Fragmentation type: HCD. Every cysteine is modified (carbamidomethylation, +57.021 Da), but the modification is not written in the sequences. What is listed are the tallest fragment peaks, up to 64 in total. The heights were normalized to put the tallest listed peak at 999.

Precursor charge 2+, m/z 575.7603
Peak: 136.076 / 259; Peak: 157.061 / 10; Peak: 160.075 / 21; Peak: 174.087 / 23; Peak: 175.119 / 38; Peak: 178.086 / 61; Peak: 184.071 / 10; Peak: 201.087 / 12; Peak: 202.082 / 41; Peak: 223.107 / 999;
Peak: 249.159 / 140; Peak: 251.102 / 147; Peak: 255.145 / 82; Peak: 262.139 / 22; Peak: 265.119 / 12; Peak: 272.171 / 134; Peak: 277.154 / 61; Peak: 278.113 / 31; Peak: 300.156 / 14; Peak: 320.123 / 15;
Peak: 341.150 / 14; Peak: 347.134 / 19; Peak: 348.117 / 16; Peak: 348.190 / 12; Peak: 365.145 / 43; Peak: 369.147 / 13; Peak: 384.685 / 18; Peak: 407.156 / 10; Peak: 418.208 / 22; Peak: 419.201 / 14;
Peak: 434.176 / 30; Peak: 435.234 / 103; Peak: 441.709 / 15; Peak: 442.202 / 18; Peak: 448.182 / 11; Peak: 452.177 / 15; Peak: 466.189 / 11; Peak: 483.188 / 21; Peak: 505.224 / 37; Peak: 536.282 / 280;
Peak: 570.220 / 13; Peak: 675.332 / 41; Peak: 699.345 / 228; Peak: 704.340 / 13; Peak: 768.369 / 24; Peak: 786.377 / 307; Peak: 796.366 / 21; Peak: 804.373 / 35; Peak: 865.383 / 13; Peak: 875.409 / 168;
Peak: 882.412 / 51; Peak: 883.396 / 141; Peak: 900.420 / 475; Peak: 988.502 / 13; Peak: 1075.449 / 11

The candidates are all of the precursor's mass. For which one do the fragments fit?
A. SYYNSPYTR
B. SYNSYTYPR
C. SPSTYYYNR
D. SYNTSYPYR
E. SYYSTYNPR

B, namely SYNSYTYPR. Matched fragment ions of the b and y series: 4 for A, 10 for B, 1 for C, 7 for D and 4 for E.

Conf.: secure
Fragment annotation: 223.107 = a2; 900.420 = y7; 786.377 = y6; 536.282 = y4; 136.076 = immonium Y; 699.345 = y5; 251.102 = b2; 883.396 = y7-NH3; 272.171 = y2; 435.234 = y3; 255.145 = y2-NH3; 882.412 = y7-H2O; 365.145 = b3; 202.082 = int NS; 175.119 = y1; 278.113 = int YN; 768.369 = y6-H2O; 174.087 = int NS-CO; 418.208 = y3-NH3; 347.134 = b3-H2O; 384.685 = y6-H2O²⁺; 442.202 = y7-NH3²⁺; 348.117 = b3-NH3; 452.177 = b4; 441.709 = y7-H2O²⁺; 265.119 = int YT; 466.189 = int NSYT; 184.071 = int NS-H2O